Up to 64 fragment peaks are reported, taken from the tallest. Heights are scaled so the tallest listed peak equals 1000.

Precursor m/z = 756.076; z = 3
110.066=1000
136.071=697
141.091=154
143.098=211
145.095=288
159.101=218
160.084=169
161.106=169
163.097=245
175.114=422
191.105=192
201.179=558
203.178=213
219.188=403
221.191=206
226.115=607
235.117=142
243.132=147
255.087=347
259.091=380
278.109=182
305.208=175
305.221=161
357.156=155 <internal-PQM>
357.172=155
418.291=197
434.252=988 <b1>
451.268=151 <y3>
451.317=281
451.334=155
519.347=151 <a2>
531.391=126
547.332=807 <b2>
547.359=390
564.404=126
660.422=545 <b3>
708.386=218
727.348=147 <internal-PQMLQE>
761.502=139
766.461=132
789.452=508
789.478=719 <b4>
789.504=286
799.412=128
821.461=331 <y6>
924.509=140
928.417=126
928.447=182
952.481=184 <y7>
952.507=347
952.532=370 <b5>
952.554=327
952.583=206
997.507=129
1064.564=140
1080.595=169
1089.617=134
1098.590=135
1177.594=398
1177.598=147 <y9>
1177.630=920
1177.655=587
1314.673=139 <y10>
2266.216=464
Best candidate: (itraq8)-EILEYHPQMLQEYLR (confidence 0.99)
Modified residues: an iTRAQ 8-plex tag on the N-terminus; Molecular formula: C96[13C]7H160N25[15N]O29S; Bond coverage: 9 of 14; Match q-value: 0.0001; Measured neutral mass: 2265.206 Da

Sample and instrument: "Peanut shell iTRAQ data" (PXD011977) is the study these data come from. The sample analysed here came from Arachis hypogaea. Sample conditions: run type: fraction series; material: shell; extract: high-pH reversed-phase peptide fraction; itraq channels: mixed treatment conditions. Enzyme used for proteolysis: trypsin. Spectrometer: TripleTOF 5600.